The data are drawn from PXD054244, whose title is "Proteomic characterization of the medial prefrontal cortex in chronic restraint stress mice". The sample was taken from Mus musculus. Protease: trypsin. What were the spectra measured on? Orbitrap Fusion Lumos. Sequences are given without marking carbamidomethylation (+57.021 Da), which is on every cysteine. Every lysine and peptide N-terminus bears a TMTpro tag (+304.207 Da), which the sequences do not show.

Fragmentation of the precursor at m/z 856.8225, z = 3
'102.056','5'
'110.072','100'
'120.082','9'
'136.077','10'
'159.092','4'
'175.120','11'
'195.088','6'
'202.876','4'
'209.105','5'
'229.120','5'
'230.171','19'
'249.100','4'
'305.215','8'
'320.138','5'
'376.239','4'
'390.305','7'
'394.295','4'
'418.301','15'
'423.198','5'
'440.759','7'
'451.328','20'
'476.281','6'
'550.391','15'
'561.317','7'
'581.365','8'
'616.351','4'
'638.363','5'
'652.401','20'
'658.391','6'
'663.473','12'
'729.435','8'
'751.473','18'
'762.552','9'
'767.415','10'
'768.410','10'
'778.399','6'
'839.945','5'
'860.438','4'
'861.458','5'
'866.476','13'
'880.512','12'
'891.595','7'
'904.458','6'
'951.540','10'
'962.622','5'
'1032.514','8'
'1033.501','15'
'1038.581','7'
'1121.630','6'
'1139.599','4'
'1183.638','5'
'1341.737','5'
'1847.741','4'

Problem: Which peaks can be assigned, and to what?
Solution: 451.328: y1+ +K | 550.391: y2+ +V | 663.473: y3+ +L | 762.552: y4+ +V | 891.595: y5+ +E | 962.622: y6+ +A | 418.301: b1+ +I | 581.365: b2+ +Y | 652.401: b3+ +A | 751.473: b4+ +V | 880.512: b5+ +E | 951.540: b6+ +A | 1038.581: b7+ +S | 1121.630: b8-H2O+ | 390.305: a1+ | 209.105: int. HA | 229.120: int. VE | 102.056: immonium E | 110.072: immonium H | 136.077: immonium Y | 305.215: intact tag

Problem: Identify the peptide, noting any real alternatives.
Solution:
  IYAVEASTMAQHAEVLVK	99%

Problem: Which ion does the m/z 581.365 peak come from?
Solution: The ion at m/z 581.365 is b2+, corresponding to the first 2 residues (IY), charge 1+.

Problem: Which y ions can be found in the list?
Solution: y1, y2, y3, y4, y5 and y6.